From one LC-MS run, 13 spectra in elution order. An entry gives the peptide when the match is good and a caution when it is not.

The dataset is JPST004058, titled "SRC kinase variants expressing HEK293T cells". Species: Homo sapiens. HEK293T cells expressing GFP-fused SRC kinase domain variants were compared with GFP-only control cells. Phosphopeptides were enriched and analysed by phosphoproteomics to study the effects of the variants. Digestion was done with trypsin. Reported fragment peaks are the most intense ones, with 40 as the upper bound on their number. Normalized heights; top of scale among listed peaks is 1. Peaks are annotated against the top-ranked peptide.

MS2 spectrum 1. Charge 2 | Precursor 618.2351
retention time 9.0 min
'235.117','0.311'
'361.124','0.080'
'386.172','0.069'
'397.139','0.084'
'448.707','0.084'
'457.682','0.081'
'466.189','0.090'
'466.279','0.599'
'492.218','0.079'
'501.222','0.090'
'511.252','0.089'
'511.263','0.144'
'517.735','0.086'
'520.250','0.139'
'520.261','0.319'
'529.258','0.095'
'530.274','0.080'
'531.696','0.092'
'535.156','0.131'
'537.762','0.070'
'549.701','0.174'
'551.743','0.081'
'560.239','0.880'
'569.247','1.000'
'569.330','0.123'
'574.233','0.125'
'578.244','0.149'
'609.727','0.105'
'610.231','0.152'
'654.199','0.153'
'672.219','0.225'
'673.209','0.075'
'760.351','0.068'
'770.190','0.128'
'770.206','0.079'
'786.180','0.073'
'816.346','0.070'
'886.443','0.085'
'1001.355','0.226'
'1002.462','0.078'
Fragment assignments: y4 = 466.279, y9 = 1001.355, y10^2+ +P = 549.701, b2 +HP = 235.117, b7 = 770.190, y8-98 = 816.346, b7-98 = 672.219, prec-98^2+ = 569.247, prec-17^2+ = 609.727, prec-17^2+ M+1 = 610.231
Candidate peptides:
- HPSGGS(+79.97)S(+79.97)PPPR (uncertain)
- HPS(+79.97)GGSS(+79.97)PPPR (uncertain)
- HPS(+79.97)GGS(+79.97)SPPPR (outside chance)
The peaks do not settle the modification site.
Source protein: Pleckstrin homology domain-containing family A member 7 (PLEKHA7, Q6IQ23)
Residues: 479-489
Organism: Homo sapiens
Observed mass: 1234.456 Da

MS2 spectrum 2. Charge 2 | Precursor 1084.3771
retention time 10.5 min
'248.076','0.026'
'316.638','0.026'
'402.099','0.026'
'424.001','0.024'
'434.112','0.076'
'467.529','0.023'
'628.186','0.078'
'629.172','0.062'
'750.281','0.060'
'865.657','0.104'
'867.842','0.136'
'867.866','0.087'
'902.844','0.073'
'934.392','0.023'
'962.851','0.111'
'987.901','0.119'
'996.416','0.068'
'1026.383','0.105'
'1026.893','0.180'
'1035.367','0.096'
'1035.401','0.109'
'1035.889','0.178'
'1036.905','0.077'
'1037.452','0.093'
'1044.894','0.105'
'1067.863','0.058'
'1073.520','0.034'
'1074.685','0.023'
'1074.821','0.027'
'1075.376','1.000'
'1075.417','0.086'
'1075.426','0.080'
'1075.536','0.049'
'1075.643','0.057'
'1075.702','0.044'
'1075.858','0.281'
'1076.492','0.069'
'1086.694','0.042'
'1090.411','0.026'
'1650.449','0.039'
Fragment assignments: y15^2+ = 867.842, b3 +EHS(+79.97) = 434.112, b14 = 1650.449, b5-18 = 628.186, b7-98 = 750.281, prec-98^2+ = 1035.401, prec-18^2+ = 1075.376, prec-17^2+ = 1075.858
Candidate peptides:
- EHS(+79.97)PDSDAY(+79.97)NSGDDKNEK (outside chance)
- EHS(+79.97)PDSDAYNS(+79.97)GDDKNEK (outside chance)
The peaks do not settle the modification site.
Observed mass: 2166.740 Da

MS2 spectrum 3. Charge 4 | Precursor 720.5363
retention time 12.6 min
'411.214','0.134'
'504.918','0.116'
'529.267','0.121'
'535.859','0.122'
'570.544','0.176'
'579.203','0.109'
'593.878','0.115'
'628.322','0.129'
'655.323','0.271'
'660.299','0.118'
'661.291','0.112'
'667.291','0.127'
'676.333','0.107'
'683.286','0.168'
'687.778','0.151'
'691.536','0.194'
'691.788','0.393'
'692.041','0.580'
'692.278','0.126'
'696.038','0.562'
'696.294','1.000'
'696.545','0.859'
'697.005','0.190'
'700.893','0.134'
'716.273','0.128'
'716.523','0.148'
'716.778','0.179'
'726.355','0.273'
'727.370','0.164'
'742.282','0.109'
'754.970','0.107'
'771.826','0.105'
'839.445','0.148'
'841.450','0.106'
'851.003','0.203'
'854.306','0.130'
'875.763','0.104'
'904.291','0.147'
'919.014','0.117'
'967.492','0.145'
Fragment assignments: y5 = 655.323, y6 +A = 726.355, y7 +I = 839.445, y8 +Q = 967.492, y13^3+ = 504.918, b20^3+ = 742.282, y7-18^2+ = 411.214, b16-18^2+ = 904.291, prec-98^4+ = 696.038, prec-17^4+ = 716.273, prec-98^4+ M+1 = 696.294, prec-98^4+ M+2 = 696.545, prec-17^4+ M+1 = 716.523, prec-17^4+ M+2 = 716.778
Candidate peptides:
- KS(+79.97)DGAC(+57.02)DS(+79.97)PSSDKENSSQIAQDHQK (outside chance)
- KSDGAC(+57.02)DS(+79.97)PSSDKENSS(+79.97)QIAQDHQK (outside chance)
- KSDGAC(+57.02)DS(+79.97)PSSDKENS(+79.97)SQIAQDHQK (outside chance)
The peaks do not settle the modification site.
Observed mass: 2878.116 Da

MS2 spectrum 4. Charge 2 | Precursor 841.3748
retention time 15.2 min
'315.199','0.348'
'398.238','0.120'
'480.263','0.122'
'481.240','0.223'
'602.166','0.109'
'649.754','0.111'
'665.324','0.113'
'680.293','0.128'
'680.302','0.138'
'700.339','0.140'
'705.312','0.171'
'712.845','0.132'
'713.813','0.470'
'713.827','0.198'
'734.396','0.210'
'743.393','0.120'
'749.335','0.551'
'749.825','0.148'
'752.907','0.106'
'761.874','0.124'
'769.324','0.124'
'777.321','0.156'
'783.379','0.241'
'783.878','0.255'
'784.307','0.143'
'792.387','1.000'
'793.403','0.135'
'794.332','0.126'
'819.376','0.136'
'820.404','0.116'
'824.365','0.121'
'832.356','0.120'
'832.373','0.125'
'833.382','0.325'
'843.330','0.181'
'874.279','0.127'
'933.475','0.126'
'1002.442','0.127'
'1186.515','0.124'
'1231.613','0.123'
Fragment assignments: y3 +PAK = 315.199, y6 +PST(+79.97) = 680.302, y13^2+ = 713.813, y14^2+ +A = 749.335, b6 = 481.240, b10 = 1002.442, b12 +PS = 1186.515, y4-98 = 398.238, y14-98^2+ = 700.339, prec-98^2+ = 792.387, prec-18^2+ = 832.373
Candidate peptides:
- SPAPGAPTRS(+79.97)PST(+79.97)PAK (uncertain)
- SPAPGAPT(+79.97)RSPST(+79.97)PAK (outside chance)
- SPAPGAPTRS(+79.97)PS(+79.97)TPAK (outside chance)
The peaks do not settle the modification site.
Observed mass: 1680.735 Da

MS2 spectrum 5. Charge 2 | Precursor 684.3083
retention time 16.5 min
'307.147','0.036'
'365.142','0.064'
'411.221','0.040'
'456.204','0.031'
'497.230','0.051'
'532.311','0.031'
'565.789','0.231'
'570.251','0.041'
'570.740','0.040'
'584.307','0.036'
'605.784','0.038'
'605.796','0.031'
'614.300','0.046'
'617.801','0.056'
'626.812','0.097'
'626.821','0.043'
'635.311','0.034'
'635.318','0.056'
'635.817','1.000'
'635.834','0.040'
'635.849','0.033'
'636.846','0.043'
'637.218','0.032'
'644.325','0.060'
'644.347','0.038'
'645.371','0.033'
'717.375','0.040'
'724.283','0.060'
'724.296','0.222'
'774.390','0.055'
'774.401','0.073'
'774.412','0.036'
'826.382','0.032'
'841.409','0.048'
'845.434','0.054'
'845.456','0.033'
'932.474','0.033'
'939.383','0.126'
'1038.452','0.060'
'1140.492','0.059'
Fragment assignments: y6 = 724.296, y8 +SQ = 939.383, y9 +V = 1038.452, y10^2+ +T = 570.251, b6 = 644.325, y8-98 = 841.409, b4-18 = 411.221, prec-98^2+ = 635.318
Candidate peptides:
- VETVSQPSES(+79.97)PK (favoured)
- VETVSQPS(+79.97)ESPK (outside chance)
The peaks do not settle the modification site.
Source protein: Protein SCAF11 (SCAF11, Q99590)
Residues: 767-778
Organism: Homo sapiens
Observed mass: 1366.602 Da

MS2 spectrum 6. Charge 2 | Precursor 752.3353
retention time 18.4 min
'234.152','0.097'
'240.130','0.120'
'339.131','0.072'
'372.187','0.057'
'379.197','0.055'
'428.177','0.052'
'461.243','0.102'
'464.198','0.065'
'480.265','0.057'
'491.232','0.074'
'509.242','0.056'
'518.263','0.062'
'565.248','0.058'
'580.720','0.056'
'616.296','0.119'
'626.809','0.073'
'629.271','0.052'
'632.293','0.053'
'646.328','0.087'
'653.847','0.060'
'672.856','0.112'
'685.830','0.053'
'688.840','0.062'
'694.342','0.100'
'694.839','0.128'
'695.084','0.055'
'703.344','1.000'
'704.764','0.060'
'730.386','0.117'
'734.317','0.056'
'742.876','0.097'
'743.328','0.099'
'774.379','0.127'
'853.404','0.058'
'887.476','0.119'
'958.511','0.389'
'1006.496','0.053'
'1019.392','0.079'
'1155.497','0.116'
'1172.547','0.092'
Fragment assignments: y4 = 464.198, y5 +T = 565.248, y9 = 1019.392, b3 +KQD = 372.187, b10 = 1155.497, b11-98 = 1172.547, prec-98^2+ = 703.344, prec-18^2+ = 743.328
Candidate peptides:
- KQDLS(+79.97)SSLTDDSK (outside chance)
- KQDLSSS(+79.97)LTDDSK (outside chance)
- KQDLSS(+79.97)SLTDDSK (outside chance)
The peaks do not settle the modification site.
Source protein: Dual E2 ubiquitin-conjugating enzyme/E3 ubiquitin-protein ligase BIRC6 (BIRC6, Q9NR09)
Residues: 3585-3597
Organism: Homo sapiens
Observed mass: 1502.656 Da

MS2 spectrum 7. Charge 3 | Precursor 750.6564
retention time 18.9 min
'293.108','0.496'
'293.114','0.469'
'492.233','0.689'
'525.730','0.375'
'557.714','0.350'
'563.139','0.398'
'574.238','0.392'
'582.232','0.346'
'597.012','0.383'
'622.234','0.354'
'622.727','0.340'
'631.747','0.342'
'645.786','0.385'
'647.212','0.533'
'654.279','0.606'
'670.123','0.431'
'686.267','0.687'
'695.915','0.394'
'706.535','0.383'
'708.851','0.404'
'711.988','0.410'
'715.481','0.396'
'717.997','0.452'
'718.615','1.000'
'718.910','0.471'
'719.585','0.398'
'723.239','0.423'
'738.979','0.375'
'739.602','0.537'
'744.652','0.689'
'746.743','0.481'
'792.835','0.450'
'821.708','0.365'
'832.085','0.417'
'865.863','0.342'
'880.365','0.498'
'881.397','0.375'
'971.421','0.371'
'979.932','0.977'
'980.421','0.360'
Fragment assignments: y4 = 492.233, b2 +YE = 293.114, b10-17^2+ = 622.234, b11-98^2+ = 645.786, b11-17^2+ = 686.267, prec-98^3+ = 717.997, prec-18^3+ = 744.652
Candidate peptides:
- YEVS(+79.97)KSENENQEQIEESK (outside chance)
- YEVSKS(+79.97)ENENQEQIEESK (outside chance)
The peaks do not settle the modification site.
Observed mass: 2248.947 Da

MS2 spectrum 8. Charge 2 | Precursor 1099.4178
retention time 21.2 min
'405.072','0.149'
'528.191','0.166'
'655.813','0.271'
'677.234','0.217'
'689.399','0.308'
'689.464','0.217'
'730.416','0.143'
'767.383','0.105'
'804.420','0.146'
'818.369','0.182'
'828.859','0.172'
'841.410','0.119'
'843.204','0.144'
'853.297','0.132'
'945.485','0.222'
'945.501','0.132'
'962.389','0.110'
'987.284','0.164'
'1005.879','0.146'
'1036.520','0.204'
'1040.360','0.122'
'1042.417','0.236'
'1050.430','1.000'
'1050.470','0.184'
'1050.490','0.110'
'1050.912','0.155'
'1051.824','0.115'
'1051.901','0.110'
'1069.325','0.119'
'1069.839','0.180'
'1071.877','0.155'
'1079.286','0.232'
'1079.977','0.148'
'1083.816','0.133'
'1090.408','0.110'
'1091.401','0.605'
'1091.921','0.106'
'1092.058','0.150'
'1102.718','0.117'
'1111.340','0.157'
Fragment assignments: y6 = 689.399, y7 +D = 804.420, b9 = 1079.286, prec-98^2+ = 1050.430, prec-18^2+ = 1090.408
Candidate peptides:
- DSNELS(+79.97)DS(+79.97)AGEEDSADLKR (outside chance)
- DS(+79.97)NELS(+79.97)DSAGEEDSADLKR (outside chance)
- DS(+79.97)NELSDS(+79.97)AGEEDSADLKR (outside chance)
The peaks do not settle the modification site.
Observed mass: 2196.821 Da

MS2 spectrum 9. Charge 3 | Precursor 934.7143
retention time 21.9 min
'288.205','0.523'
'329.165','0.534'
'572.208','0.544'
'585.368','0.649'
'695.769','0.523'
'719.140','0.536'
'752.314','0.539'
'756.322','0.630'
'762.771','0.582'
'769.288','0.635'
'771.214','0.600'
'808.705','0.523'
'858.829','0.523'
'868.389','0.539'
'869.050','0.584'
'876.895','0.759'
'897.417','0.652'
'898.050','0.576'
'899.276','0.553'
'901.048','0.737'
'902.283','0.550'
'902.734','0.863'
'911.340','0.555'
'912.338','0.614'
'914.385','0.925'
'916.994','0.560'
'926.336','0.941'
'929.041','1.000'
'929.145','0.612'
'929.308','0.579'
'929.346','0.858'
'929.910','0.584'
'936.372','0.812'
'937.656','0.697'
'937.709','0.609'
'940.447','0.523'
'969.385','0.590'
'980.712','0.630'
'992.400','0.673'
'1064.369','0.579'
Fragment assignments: b12^2+ = 695.769, b13^2+ +M(+15.99) = 769.288, b16-18^2+ = 926.336, prec-17^3+ = 929.041
Candidate peptides:
- S(+79.97)PQRAEADDPQDM(+15.99)AC(+57.02)TPSGDSLETK (uncertain)
Observed mass: 2801.121 Da

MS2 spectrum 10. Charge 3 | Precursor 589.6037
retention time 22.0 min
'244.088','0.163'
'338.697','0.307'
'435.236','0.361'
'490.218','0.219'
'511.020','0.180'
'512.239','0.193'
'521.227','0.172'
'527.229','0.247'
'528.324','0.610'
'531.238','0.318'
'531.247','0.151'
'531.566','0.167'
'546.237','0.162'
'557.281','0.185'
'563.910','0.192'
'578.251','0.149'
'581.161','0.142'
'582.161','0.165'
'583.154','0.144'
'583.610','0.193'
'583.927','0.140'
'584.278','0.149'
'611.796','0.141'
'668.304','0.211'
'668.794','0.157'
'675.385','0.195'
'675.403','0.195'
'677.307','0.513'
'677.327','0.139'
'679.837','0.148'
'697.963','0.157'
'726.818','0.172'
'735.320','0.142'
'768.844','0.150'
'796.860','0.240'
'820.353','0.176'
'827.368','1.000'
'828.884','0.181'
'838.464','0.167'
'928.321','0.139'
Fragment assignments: y3 +PYR = 435.236, y10^2+ = 677.307, y11^3+ +D = 490.218, y13^2+ +GQ = 827.368, b8^2+ = 512.239, b13^2+ = 796.860, y10-18^2+ = 668.304, y10-17^2+ = 668.794, prec-18^3+ = 583.610, prec-17^3+ = 583.927
Candidate peptides:
- LGQDPY(+79.97)RLGHDPYR (probable)
PTMs: phosphorylation on Y6
Formula: C75H112N23O25P
Theoretical neutral mass: 1765.7937 Da
Mass error: -2.5 ppm
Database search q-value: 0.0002
Source protein: Protein SON (SON, P18583)
Residues: 944-957
Organism: Homo sapiens
Observed mass: 1765.789 Da

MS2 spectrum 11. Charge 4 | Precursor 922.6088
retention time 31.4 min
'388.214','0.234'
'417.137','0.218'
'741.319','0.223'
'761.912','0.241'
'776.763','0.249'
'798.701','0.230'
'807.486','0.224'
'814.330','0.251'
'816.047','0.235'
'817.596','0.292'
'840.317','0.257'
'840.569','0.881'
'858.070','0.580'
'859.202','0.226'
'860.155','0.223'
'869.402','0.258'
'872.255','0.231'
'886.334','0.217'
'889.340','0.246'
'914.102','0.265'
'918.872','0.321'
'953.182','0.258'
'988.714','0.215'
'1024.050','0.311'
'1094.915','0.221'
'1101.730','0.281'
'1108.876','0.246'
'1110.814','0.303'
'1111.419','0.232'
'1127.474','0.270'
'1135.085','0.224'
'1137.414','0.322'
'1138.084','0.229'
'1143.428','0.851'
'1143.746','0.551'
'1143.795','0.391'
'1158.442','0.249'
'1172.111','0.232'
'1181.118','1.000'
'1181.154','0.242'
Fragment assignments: y4 = 388.214, b26^3+ = 1024.050, b30^3+ = 1143.428, b31^3+ +L = 1181.118
Candidate peptides:
- TRDDGDEEGLLTHS(+79.97)EEELEHS(+79.97)QDTDADDGALQ (outside chance)
- T(+79.97)RDDGDEEGLLTHS(+79.97)EEELEHSQDTDADDGALQ (outside chance)
- TRDDGDEEGLLT(+79.97)HS(+79.97)EEELEHSQDTDADDGALQ (outside chance)
- T(+79.97)RDDGDEEGLLTHSEEELEHS(+79.97)QDTDADDGALQ (outside chance)
The peaks do not settle the modification site.
Observed mass: 3686.406 Da

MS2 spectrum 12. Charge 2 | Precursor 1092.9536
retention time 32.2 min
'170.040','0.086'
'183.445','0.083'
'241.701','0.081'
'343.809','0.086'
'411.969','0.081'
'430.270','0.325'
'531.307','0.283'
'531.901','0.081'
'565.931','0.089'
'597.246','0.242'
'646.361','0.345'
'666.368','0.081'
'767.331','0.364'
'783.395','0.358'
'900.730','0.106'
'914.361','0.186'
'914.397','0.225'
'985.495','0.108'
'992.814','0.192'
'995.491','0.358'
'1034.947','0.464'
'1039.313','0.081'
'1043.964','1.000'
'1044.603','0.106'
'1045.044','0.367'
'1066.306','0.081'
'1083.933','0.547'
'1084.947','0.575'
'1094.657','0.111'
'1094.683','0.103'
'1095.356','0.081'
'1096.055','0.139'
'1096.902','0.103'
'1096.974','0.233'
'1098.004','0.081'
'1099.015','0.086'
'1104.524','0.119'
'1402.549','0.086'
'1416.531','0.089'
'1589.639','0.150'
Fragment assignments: y4 = 430.270, y5 +T = 531.307, y11 = 1104.524, y13 +MS(+79.97) = 1402.549, b5 = 597.246, b8 +SVM = 914.397, prec-98^2+ = 1043.964, prec-18^2+ = 1083.933
Candidate peptides:
- KGS(+79.97)MISVMS(+79.97)SEGNADTPVSK (uncertain)
- KGS(+79.97)MISVMSS(+79.97)EGNADTPVSK (outside chance)
- KGSMIS(+79.97)VMS(+79.97)SEGNADTPVSK (outside chance)
- KGS(+79.97)MIS(+79.97)VMSSEGNADTPVSK (outside chance)
The peaks do not settle the modification site.
Source protein: Neurofibromin (NF1, P21359)
Residues: 874-893
Organism: Homo sapiens
Observed mass: 2183.893 Da

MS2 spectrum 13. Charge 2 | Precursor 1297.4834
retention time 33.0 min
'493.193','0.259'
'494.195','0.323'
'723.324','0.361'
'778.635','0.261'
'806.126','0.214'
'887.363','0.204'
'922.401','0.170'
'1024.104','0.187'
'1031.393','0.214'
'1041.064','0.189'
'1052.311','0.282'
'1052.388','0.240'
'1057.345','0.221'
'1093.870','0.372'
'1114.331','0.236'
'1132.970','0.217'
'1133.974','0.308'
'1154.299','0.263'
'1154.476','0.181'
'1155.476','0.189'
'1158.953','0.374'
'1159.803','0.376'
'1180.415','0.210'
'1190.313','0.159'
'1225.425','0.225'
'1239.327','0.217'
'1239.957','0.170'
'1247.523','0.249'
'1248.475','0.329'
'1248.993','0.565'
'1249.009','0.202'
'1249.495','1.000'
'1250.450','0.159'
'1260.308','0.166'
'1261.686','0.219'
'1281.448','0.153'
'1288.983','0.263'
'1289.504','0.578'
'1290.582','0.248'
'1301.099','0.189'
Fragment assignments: y6 = 723.324, y10 = 1154.476, y20^2+ = 1239.957, b4 = 493.193, b8 = 1052.311, prec-98^2+ = 1248.475, prec-17^2+ = 1288.983, y10 M+1 = 1155.476
Candidate peptides:
- DYDVY(+79.97)SDNDIC(+57.02)SQESEDNFAK (outside chance)
- DYDVYSDNDIC(+57.02)SQES(+79.97)EDNFAK (outside chance)
- DYDVYS(+79.97)DNDIC(+57.02)SQESEDNFAK (outside chance)
- DYDVYSDNDIC(+57.02)S(+79.97)QESEDNFAK (outside chance)
The peaks do not settle the modification site.
Source protein: Zinc finger CCCH domain-containing protein 8 (ZC3H8, Q8N5P1)
Residues: 72-92
Organism: Homo sapiens
Observed mass: 2592.952 Da